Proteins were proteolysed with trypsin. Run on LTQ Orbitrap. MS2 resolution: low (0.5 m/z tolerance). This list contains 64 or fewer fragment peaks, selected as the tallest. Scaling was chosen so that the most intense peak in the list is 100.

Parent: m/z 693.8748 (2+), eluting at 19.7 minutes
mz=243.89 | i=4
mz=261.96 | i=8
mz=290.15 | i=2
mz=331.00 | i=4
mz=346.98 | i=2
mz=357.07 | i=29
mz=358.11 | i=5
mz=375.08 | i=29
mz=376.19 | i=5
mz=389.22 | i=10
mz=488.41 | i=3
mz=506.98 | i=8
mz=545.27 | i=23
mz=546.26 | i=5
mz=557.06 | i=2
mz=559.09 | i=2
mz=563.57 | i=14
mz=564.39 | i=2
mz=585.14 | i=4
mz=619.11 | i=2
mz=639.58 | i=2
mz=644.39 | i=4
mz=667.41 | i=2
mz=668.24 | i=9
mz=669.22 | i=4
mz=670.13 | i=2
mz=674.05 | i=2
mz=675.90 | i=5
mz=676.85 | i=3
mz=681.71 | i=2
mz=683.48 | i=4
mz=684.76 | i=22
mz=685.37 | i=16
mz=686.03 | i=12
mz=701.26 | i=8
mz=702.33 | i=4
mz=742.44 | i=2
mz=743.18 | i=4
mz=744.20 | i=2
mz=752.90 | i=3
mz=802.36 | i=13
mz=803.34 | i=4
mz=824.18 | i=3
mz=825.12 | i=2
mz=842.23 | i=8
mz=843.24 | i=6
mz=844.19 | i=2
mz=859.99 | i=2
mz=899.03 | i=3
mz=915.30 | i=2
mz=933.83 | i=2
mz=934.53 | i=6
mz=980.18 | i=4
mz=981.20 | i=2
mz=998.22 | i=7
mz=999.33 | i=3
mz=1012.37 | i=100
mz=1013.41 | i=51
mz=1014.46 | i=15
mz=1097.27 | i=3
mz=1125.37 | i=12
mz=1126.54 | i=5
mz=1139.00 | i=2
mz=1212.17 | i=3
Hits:
- C[+57.0215]TLPLTGVGVVDR, 0.99
Precursor mass error: +1.0 ppm
Cleavages seen: 9 of 12
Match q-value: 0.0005
Observed mass: 1385.735 Da
Peak assignments:
1012.37  y10
1013.41  y10 iso1
375.08  b3
357.07  b3-H2O
545.27  y5
684.76  precursor-H2O²⁺
563.57  y11²⁺
802.36  y8
1125.37  y11
389.22  y3
668.24  b6-H2O
701.26  y7
842.23  b8
506.98  y10²⁺
261.96  b2
998.22  b10
546.26  y5 iso1
376.19  b3 iso1
358.11  b3-H2O iso1
1126.54  y11 iso1
243.89  b2-H2O
669.22  b6-H2O iso1
743.18  b7
803.34  y8 iso1
585.14  b5
702.33  y7 iso1
644.39  y6
999.33  b10 iso1
824.18  b8-H2O
915.30  y9
557.06  a5
290.15  y2
346.98  a3
744.20  b7 iso1